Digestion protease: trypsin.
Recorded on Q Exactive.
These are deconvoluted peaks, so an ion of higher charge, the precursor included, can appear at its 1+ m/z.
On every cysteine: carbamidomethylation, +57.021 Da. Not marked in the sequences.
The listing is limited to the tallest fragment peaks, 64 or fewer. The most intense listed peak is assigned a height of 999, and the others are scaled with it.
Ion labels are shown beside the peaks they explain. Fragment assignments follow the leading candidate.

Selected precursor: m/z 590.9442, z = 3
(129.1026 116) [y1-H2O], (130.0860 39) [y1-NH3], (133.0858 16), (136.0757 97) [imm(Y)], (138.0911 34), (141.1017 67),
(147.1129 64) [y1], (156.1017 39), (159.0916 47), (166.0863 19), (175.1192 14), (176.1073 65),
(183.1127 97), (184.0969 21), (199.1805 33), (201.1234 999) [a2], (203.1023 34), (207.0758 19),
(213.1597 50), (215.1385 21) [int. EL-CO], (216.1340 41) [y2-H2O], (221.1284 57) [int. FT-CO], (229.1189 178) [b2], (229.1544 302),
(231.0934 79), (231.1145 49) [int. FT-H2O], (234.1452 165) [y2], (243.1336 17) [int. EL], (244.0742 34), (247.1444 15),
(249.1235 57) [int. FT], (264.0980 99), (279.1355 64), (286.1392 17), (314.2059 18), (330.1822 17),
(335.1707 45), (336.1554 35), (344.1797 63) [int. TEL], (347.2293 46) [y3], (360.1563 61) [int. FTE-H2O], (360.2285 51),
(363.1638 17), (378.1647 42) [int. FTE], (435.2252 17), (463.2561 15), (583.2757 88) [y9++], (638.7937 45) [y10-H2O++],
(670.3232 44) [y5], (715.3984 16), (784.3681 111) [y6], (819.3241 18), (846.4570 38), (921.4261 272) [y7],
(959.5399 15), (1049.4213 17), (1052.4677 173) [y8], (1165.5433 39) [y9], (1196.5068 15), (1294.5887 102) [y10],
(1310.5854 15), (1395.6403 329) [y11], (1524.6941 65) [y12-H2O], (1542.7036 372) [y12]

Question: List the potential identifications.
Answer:
1. DLFTELMHNCYLSK (almost certain, 99%)

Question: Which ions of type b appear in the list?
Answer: b2.